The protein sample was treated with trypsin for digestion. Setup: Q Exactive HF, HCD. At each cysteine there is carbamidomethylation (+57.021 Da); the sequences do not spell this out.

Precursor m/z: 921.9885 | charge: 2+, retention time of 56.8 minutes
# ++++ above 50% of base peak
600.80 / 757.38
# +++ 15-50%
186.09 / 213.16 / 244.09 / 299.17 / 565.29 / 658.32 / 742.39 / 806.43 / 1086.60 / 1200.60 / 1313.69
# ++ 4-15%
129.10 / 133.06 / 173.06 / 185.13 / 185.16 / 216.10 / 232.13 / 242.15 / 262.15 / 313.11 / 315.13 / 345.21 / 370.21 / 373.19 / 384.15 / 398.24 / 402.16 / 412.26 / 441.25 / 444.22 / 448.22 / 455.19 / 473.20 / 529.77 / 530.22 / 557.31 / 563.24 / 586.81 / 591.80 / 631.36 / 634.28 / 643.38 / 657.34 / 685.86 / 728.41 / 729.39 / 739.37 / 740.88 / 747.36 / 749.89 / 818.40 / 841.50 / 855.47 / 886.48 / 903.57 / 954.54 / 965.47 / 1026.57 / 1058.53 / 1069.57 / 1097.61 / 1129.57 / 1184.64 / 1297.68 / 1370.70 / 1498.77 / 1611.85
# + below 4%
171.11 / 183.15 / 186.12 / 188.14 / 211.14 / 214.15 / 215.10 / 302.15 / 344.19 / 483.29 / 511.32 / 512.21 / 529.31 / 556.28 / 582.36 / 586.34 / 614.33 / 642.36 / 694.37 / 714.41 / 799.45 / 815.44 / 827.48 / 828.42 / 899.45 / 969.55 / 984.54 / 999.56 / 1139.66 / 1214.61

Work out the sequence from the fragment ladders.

The precursor has m/z 921.9885 and charge 2+, which gives a neutral mass of 1841.962 Da.

The y series goes from the C-terminus, and its starting value is water plus a proton (19.018):
y1 133.06: +114.04 = N
y2 232.13: +99.07 = V
y3 345.21: +113.08 = L/I
y? 643.38: +298.17 = a gap, left open
y? 1086.60: +443.22 = a gap, left open
Subtract the last y ion from the whole peptide (MH+): 756.37 = a gap, left open

b series, N-terminal residue first, counted from a proton (1.007):
b2 173.06: +172.05 = a gap that fits D + G (order open)
b3 244.09: +71.03 = A
b4 315.13: +71.04 = A
b5 402.16: +87.03 = S
b6 473.20: +71.04 = A
b7 530.22: +57.02 = G
b8 658.32: +128.10 = K
b9 757.38: +99.06 = V
b? 1058.53: +301.15 = a gap, left open
b? 1129.57: +71.04 = A
b? 1200.60: +71.03 = A
b? 1313.69: +113.09 = L/I
b? 1370.70: +57.01 = G
b? 1498.77: +128.07 = Q
b? 1611.85: +113.08 = L/I
From: last b ion; to: whole peptide (MH+ - H2O); difference: 213.11 = a gap that fits G + R, or N + V (order open)

Result: <gap 172.05>AASAGKV<gap 301.15>AALGQLVN, incomplete where a mass is shown. Each L may be isoleucine.

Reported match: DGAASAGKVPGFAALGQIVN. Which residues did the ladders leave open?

The gap of 172.05 is DG, calculated 172.048.
The gap of 301.15 is PGF, calculated 301.143.
The peptide's calculated mass is 1841.964 Da.

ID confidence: firm, 99%
Ions assigned: y1 at 133.06, y2 at 232.13, y3 at 345.21, y6 at 643.38, y11 at 1086.60, b2 at 173.06, b3 at 244.09, b4 at 315.13, b5 at 402.16, b6 at 473.20, b7 at 530.22, b8 at 658.32, b9 at 757.38, b12 at 1058.53, b12++ at 529.77, b13 at 1129.57, b13++ at 565.29, b14 at 1200.60, b14++ at 600.80, b15 at 1313.69, b15++ at 657.34, b16 at 1370.70, b16++ at 685.86, b17 at 1498.77, b17++ at 749.89, b18 at 1611.85, b18++ at 806.43, y2-NH3 at 215.10, y11-NH3 at 1069.57, y19-H2O++ at 855.47, b5-H2O at 384.15, b6-H2O at 455.19, b7-H2O at 512.21, b9-H2O at 739.37, b13-H2O++ at 556.28, b14-H2O++ at 591.80, b17-H2O++ at 740.88, a3 at 216.10, a9 at 729.39, int LG at 171.11, int AL at 185.13, int IV-CO at 185.16, int GQ at 186.09, int GK at 186.12, int IV at 213.16, int QI-CO at 214.15, int QI at 242.15, int LGQ at 299.17, int PGF at 302.15, int SAGK at 344.19, int ALGQ at 370.21, int PGFA at 373.19, int GQIV at 398.24, int LGQI at 412.26, int PGFAA at 444.22, int PGFAAL at 557.31